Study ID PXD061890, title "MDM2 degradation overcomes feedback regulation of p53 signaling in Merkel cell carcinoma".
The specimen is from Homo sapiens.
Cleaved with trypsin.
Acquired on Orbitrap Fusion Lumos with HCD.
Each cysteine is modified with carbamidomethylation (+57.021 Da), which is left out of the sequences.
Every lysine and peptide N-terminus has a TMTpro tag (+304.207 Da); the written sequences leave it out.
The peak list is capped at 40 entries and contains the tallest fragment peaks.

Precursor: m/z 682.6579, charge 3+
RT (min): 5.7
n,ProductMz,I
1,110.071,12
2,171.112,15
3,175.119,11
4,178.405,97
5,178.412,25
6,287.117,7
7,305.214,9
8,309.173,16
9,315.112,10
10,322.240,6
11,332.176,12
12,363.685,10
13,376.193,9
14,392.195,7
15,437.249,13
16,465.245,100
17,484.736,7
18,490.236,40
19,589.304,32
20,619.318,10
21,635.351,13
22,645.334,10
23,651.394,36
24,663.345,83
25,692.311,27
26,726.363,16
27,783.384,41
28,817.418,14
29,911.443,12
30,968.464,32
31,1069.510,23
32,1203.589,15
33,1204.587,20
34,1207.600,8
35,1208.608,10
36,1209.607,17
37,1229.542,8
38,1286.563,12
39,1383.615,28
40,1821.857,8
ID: CPTPGCTGQGHVNSNR
Confidence: 0.99
Other possibilities: none found
Chemical formula: C75[13C]7H133N27[15N]2O28S2
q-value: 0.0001
Species: Homo sapiens
Neutral mass: 2044.952 Da
Assignments:
110.07 imm. H
175.12 y1
305.21 whole tag
315.11 internal PGC
363.69 y6++
376.19 y3
392.20 y7++
437.25 a1
465.25 b1
484.74 y9++
490.24 y4
589.30 y5
635.35 a3
645.33 b3-H2O
663.35 b3
692.31 y13++
726.36 y6
783.38 y7
817.42 b5
911.44 y8
968.46 y9
1069.51 y10
1229.54 y11
1286.56 y12
1383.62 y13